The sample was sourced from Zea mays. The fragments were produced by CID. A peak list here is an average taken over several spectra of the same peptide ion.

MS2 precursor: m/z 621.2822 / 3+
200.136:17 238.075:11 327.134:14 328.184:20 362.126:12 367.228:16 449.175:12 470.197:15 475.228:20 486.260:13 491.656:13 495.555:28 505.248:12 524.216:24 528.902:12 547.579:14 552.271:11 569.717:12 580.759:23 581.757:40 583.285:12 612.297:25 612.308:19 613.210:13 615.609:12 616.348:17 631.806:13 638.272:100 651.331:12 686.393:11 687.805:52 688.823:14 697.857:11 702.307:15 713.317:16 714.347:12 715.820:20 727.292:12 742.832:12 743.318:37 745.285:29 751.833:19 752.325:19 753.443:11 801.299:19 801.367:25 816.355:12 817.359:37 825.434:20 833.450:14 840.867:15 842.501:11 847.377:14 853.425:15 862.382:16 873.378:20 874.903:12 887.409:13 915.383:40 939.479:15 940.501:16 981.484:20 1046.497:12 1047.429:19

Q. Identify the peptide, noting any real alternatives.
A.
1. EMVQVDLSSC(+57.02)THWNR [99%]

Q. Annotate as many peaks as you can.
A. y4 (612.297) | y8 (1047.429) | y8++ (524.216) | y9++ (580.759) | y10++ (638.272) | y11++ (687.805) | y12++ (751.833) | y13++ (801.367) | b6 (702.307) | y12-H2O++ (742.832) | y12-NH3++ (743.318) | b4-H2O (470.197) | VDL internal (328.184) | y12++ isotope (752.325)

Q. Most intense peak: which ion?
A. The peak at m/z 638.272 is y10++: the last 10 residues (DLSSCTHWNR), charge 2+.

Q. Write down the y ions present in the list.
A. y4, y8, y9, y10, y11, y12 and y13.

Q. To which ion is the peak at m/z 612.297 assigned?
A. mz=612.297; ion=y4; description=the last 4 residues (HWNR), charge 1+

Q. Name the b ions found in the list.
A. b6.